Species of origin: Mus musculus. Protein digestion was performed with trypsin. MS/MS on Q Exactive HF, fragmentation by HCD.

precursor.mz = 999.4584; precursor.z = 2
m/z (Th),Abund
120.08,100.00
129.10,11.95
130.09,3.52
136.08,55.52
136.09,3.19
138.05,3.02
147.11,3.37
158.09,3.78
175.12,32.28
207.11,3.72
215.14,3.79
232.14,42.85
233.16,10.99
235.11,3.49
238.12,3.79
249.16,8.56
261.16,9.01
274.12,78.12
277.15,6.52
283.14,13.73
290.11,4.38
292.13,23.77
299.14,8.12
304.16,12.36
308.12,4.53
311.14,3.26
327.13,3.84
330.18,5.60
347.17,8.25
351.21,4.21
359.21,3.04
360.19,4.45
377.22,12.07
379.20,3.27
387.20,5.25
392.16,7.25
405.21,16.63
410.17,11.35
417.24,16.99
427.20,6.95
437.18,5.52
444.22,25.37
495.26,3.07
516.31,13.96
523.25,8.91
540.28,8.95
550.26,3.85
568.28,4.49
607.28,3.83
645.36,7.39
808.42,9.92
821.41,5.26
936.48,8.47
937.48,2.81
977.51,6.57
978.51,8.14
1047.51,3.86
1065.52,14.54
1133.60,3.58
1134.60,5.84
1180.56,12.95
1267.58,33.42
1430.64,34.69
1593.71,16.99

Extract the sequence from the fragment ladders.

Precursor (2+) at m/z 999.4584: neutral mass 1996.902 Da.

The y ladder begins at 19.018 (water plus a proton) and is read from the C-terminus:
y1 175.12: +156.10 = R
y2 304.16: +129.04 = E
y3 417.24: +113.08 = L/I
y4 516.31: +99.07 = V
y5 645.36: +129.05 = E
y6 808.42: +163.06 = Y
y7 936.48: +128.06 = Q
y8 1065.52: +129.04 = E
y9 1180.56: +115.04 = D
y10 1267.58: +87.02 = S
y11 1430.64: +163.06 = Y
y12 1593.71: +163.07 = Y
From: last y ion; to: whole peptide (MH+); difference: 404.20 = a gap that this step does not resolve

b ladder, read from the N-terminal end, beginning with a proton (1.007):
b 292.13: +291.12 = perhaps Q + Y (order unknown)
b 405.21: +113.08 = L/I
b 568.28: +163.07 = Y

Sequence with mass gaps: <gap 291.12>LYYSDEQYEVLER. Mass does not tell L from I, so L stands for either.

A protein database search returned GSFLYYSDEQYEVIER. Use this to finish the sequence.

291.12 = GSF (calculated 291.122)
The peptide's calculated mass is 1996.905 Da.

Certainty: high
Assignments: immonium F = 120.08, b3-H2O = 274.12, immonium Y = 136.08, y11 = 1430.64, y10 = 1267.58, y1 = 175.12, b3 = 292.13, y3 = 417.24, y12 = 1593.71, b4 = 405.21, y8 = 1065.52, y4 = 516.31, y9 = 1180.56, y2 = 304.16, a4 = 377.22, int FL-CO = 233.16, y6 = 808.42, int FL = 261.16, a5 = 540.28, int LY-CO = 249.16, y7 = 936.48, int YY-CO = 299.14, y5 = 645.36, int LY = 277.15, b4-H2O = 387.20, b5 = 568.28, y8-H2O = 1047.51, b5-H2O = 550.26, int YY = 327.13, y1-NH3 = 158.09, int SF-CO = 207.11, int SF = 235.11